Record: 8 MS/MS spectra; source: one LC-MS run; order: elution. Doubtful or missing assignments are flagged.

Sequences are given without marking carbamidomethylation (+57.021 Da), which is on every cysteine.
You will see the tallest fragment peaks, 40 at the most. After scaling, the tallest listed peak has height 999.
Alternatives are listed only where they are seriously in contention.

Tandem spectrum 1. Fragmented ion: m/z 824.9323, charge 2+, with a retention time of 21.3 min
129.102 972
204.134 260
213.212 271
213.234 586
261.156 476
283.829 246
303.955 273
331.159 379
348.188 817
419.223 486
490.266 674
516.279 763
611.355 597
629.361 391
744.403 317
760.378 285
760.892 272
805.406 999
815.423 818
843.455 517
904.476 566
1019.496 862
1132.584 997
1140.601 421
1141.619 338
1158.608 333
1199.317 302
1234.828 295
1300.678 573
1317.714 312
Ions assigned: 204.134 y2, 261.156 y3, 348.188 y4, 419.223 y5, 490.266 y6, 805.406 y9, 904.476 y10, 1019.496 y11, 1132.584 y12, 1317.714 y14, 760.378 y16 2+, 331.159 b3, 516.279 b5, 629.361 b6, 744.403 b7, 843.455 b8, 1158.608 b11, 1300.678 b13, 129.102 y1-H2O, 611.355 b6-H2O, 1140.601 b11-H2O, 815.423 precursor-H2O 2+
Candidates:
* KSDGKIDVSVEAASGGK isolated at M+1 90%
PTMs: none
Chemical formula: C68H118N20O27
Order not shown by the fragments: S2-D3, G4-K5, S9-E11, G16-K17

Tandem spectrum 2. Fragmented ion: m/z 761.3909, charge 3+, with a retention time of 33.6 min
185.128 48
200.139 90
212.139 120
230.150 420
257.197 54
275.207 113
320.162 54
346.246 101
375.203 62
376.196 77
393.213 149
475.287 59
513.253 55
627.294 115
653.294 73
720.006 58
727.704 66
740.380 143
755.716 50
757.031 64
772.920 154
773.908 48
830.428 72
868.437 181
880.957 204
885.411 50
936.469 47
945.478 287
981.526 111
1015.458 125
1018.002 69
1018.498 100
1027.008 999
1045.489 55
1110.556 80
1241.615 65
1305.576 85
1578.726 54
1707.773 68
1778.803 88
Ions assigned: -
Candidates: no peptide assigned

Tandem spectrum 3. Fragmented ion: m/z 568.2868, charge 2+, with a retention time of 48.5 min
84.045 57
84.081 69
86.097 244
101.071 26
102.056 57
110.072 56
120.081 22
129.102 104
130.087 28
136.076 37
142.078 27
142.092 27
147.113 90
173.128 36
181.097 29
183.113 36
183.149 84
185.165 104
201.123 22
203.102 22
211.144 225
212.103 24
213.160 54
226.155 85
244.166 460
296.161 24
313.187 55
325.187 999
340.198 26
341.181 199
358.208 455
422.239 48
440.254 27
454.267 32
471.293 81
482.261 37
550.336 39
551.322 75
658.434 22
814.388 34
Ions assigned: 147.113 y1, 129.102 y1-H2O, 130.087 y1-NH3, 84.045 immonium E-H2O, 84.081 immonium K-NH3, 86.097 immonium L/I, 101.071 immonium Q, 102.056 immonium E
Candidates:
* TLDGQITMEK 40%

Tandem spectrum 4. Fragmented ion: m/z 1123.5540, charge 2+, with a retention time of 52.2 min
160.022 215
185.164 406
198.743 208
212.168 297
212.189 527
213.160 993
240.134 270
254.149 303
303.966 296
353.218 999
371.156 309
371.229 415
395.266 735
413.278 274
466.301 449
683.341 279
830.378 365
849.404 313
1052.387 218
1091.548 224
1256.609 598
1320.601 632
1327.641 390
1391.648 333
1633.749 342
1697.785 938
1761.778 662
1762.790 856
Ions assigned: -
Candidates: unknown

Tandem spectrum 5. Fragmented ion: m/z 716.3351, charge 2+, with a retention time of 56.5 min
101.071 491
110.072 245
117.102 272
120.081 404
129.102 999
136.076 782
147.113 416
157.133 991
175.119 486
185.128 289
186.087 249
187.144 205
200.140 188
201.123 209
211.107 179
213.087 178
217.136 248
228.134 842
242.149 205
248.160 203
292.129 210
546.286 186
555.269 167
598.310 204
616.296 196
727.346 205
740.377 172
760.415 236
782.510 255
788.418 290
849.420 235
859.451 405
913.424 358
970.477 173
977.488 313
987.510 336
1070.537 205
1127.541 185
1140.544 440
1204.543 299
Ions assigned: 175.119 y1, 727.346 y5, 913.424 y6, 1204.543 y8, 228.134 b2, 849.420 y6-CH4SO, 977.488 y7-CH4SO, 1140.544 y8-CH4SO, 211.107 b2-NH3, 200.140 a2, 101.071 immonium Q, 136.076 immonium Y
Candidates:
* VQYQWYLM(+15.99)ER 55%

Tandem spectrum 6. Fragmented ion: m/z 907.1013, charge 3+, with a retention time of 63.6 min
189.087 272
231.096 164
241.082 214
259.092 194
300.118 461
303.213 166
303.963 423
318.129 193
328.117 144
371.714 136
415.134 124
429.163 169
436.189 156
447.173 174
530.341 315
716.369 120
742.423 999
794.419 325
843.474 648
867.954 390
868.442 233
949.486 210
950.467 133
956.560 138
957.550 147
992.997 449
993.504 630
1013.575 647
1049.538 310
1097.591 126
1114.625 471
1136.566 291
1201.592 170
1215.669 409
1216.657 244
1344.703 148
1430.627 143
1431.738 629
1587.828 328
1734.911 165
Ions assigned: -
Candidates: not identified

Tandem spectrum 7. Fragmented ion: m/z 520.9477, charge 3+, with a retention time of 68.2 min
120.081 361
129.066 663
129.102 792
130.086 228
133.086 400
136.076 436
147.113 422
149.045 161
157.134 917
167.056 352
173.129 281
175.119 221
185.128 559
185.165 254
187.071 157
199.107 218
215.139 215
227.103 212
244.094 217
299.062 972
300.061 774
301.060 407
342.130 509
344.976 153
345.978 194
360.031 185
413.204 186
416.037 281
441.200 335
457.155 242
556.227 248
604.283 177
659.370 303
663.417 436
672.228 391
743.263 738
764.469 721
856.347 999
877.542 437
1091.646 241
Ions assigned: -
Candidates: unassigned

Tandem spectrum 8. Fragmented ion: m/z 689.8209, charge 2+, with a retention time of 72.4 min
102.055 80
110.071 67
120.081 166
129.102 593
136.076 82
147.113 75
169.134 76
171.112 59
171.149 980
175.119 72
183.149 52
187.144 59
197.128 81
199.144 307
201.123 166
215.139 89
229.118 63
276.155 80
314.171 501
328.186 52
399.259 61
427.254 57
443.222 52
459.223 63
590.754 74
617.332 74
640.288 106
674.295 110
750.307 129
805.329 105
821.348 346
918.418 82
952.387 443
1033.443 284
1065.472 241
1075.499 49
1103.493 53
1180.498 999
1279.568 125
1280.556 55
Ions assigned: 147.113 y1, 276.155 y2, 328.186 b3, 129.102 y1-H2O, 918.418 y7-H2O, 1033.443 y8-H2O, 102.055 immonium E
Candidates:
* DVLDQWTNMEK 75%

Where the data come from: The sample was taken from Mus musculus. Digestion of the proteins employed trypsin. Recorded with HCD fragmentation (instrument: Q Exactive HF).